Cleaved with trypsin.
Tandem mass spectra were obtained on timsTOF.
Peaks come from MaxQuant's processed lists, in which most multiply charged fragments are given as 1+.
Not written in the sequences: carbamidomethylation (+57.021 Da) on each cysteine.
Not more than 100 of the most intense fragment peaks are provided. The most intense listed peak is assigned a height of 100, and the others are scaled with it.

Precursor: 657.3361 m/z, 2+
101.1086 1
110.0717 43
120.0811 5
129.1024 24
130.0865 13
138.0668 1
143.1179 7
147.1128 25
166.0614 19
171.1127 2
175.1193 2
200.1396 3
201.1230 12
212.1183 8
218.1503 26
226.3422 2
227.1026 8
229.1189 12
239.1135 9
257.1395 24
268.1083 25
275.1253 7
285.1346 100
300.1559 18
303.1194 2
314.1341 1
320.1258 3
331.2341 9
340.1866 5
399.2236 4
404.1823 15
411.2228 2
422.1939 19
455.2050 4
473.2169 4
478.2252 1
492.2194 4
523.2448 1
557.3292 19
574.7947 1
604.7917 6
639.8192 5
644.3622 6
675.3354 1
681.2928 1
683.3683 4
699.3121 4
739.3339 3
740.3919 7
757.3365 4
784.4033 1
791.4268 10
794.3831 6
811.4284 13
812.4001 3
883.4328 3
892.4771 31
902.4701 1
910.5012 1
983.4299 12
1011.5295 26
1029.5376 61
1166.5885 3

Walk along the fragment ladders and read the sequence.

The 2+ precursor ion, m/z 657.3361, has neutral mass 1312.658 Da.

y ladder from the C-terminus, baseline water + proton = 19.018:
y1 147.1128: +128.0950 = K
y2 218.1503: +71.0375 = A
y3 331.2341: +113.0838 = L/I
y5 557.3292: +226.0951 = a gap that could be E + P
y6 644.3622: +87.0330 = S
y7 791.4268: +147.0646 = F
y8 892.4771: +101.0503 = T
y9 1029.5376: +137.0605 = H
y10 1166.5885: +137.0509 = H
From the end of the y ladder to the whole peptide (MH+): 147.08 = F

b ions, from the N-terminus, starting at a proton (1.007):
b2 285.1346: +284.1273 = a gap that could be F + H
b3 422.1939: +137.0593 = H
b4 523.2448: +101.0509 = T
b6 757.3365: +234.0917 = a gap that could be A + Y, or F + S, or H + P
b8 983.4299: +226.0934 = a gap that could be E + P
Delta (MH+ - H2O - last b): 312.22 = a gap (residues unknown)

Sequence with mass gaps: FHHTFS<226.0934>LAK. Each L may be isoleucine.

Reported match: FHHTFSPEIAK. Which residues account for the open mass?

PE accounts for the 226.0934 gap (calc. 226.095).
The peptide's calculated mass is 1312.656 Da.

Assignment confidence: very strong
Peak identities: y1 = 147.1128, y2 = 218.1503, y3 = 331.2341, y5 = 557.3292, y6 = 644.3622, y7 = 791.4268, y8 = 892.4771, y9 = 1029.5376, y10 = 1166.5885, b2 = 285.1346, b3 = 422.1939, b4 = 523.2448, b6 = 757.3365, b8 = 983.4299, b8^2+ = 492.2194, y1-18 = 129.1024, y1-17 = 130.0865, y2-18 = 200.1396, y2-17 = 201.1230, y9-18 = 1011.5295, y10-18^2+ = 574.7947, b3-18 = 404.1823, b6-18 = 739.3339, a2 = 257.1395, int. PE = 227.1026, int. HT = 239.1135, int. HH = 275.1253, int. SPE = 314.1341, int. PEI = 340.1866, int. PEIA = 411.2228, int. HTFS = 473.2169, immonium K = 101.1086, immonium H = 110.0717, immonium F = 120.0811